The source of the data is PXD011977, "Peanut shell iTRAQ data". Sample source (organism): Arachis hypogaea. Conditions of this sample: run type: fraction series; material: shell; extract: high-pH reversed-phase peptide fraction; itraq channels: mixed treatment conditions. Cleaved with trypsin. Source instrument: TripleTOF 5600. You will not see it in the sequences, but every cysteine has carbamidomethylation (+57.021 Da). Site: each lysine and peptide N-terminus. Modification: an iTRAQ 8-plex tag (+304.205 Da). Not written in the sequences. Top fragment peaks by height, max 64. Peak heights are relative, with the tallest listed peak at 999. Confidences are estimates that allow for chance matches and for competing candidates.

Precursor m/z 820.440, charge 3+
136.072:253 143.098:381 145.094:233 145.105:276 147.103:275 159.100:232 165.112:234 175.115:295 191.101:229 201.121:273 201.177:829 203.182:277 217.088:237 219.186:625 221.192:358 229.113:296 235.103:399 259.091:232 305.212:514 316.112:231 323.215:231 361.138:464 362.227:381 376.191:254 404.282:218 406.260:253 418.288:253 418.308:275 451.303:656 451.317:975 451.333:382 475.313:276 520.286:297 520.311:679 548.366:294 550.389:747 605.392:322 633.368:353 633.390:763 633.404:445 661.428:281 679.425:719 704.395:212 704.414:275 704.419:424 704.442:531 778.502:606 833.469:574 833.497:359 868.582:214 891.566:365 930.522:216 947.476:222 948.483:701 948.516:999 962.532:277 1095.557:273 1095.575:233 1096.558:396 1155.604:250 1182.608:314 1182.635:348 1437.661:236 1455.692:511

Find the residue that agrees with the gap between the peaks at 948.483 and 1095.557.
Taking the difference yields 147.074, in agreement with phenylalanine (F), residue mass 147.068.

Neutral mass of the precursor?
2458.298 Da, i.e. (m/z − 1.00728) × 3.

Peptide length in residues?
17 residues.

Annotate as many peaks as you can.
y1+ 451.317 | y2+ 550.389 | y3+ 679.425 | y4+ 778.502 | y5+ 891.566 | b1+ 406.260 | b2+ 520.311 | b3+ 633.390 | b4+ 704.419 | b5+ 833.469 | b6+ 948.483 | b7+ 1095.557 | b8+ 1182.608 | b11+ 1455.692 | y3-H2O+ 661.428 | b11-H2O+ 1437.661 | a3+ 605.392 | internal-AED 316.112 | internal-SSAD 361.138 | intact tag 305.212

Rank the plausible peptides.
TNIAEDFSSADILVEVK (confidence 0.99)